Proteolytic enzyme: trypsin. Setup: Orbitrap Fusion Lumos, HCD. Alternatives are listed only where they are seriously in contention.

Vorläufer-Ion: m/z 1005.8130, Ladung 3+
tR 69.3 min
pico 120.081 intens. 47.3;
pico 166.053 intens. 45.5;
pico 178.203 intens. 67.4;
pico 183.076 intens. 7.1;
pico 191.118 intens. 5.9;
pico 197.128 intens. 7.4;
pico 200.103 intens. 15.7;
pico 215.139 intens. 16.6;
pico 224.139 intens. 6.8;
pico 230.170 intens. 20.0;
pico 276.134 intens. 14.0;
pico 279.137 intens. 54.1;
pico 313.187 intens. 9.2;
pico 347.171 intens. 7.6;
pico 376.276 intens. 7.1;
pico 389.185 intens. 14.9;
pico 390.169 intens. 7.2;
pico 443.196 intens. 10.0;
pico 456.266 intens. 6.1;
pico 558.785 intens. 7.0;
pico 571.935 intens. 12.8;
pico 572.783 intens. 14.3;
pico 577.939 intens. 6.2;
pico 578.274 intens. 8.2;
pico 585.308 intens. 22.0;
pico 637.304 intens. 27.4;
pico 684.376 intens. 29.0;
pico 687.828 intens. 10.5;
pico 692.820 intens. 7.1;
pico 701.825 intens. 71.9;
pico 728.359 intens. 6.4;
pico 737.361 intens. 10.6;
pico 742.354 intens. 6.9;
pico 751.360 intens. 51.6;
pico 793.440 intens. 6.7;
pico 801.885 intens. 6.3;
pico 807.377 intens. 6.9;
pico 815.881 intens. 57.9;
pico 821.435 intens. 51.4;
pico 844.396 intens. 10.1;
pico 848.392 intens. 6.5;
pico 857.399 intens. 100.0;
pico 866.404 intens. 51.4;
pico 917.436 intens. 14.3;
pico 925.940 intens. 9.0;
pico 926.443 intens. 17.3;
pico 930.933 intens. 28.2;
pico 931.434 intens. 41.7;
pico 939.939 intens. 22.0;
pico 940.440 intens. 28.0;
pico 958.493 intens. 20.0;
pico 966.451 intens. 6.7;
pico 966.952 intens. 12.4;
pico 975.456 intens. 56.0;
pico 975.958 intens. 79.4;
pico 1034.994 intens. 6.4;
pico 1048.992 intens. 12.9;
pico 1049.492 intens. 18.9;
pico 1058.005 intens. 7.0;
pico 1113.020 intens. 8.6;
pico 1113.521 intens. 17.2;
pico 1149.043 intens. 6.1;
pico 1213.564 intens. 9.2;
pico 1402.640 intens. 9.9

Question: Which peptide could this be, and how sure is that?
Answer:
- [+229.1629]-PEEVHHGEEEVETFAFQAEIAQLM[+15.9949] (confidence 99%)

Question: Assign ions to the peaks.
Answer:
- 120.081: imm F
- 166.053: y1
- 200.103: QA internal
- 215.139: y2-CH4SO
- 230.170: intact tag
- 276.134: FQ internal
- 279.137: y2
- 313.187: IAQ internal
- 347.171: AFQ internal
- 389.185: y3-H2O
- 390.169: y3-NH3
- 456.266: b2
- 572.783: b8++
- 585.308: b3
- 637.304: b9++
- 684.376: b4
- 692.820: b10-H2O++
- 701.825: b10++
- 742.354: b11-H2O++
- 751.360: b11++
- 793.440: a5
- 815.881: b12++
- 821.435: b5
- 857.399: b13-H2O++
- 866.404: b13++
- 930.933: b14-H2O++
- 931.434: b14-H2O++ iso1
- 939.939: b14++
- 940.440: b14++ iso1
- 958.493: b6
- 966.451: b15-H2O++
- 966.952: b15-H2O++ iso1
- 975.456: b15++
- 975.958: b15++ iso1
- 1048.992: b16++
- 1049.492: y9-NH3
- 1113.020: b17++
- 1113.521: b17++ iso1
- 1402.640: b10

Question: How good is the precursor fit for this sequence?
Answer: The calculated m/z equals 1005.8130; accordingly, the error equals 0.0 ppm.

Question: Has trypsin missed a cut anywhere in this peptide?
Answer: Zero.

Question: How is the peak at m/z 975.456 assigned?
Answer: At m/z 975.456: b15++, corresponding to the first 15 residues (PEEVHHGEEEVETFA), charge 2+.

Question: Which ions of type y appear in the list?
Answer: y1 and y2.